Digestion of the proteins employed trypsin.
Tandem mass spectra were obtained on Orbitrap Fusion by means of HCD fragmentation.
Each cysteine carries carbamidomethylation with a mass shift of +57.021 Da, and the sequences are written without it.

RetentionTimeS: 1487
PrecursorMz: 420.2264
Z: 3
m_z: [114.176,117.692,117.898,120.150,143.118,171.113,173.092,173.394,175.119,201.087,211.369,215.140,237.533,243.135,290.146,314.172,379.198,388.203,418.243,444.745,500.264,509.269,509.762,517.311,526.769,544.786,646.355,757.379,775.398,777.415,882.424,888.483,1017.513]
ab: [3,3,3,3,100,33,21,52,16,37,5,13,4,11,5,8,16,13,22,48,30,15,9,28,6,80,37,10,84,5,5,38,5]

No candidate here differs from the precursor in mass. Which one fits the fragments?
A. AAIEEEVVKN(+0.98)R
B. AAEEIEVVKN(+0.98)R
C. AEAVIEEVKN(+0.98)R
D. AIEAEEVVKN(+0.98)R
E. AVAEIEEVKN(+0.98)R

Option E. A count of matched b and y ions gives 4 for A, 4 for B, 10 for C, 5 for D and 12 for E.

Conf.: confident, 99%
Assigned peaks:
143.12 → a2
171.11 → b2
173.09 → int. AE-CO
175.12 → y1
201.09 → int. AE
215.14 → int. EI-CO
243.14 → int. EI
290.15 → y2
314.17 → int. AEI
379.20 → y6-H2O 2+
388.20 → y6 2+
418.24 → y3
444.75 → y7 2+
500.26 → y8-H2O 2+
509.27 → y8 2+
517.31 → y4
544.79 → y9 2+
646.36 → y5
775.40 → y6
888.48 → y7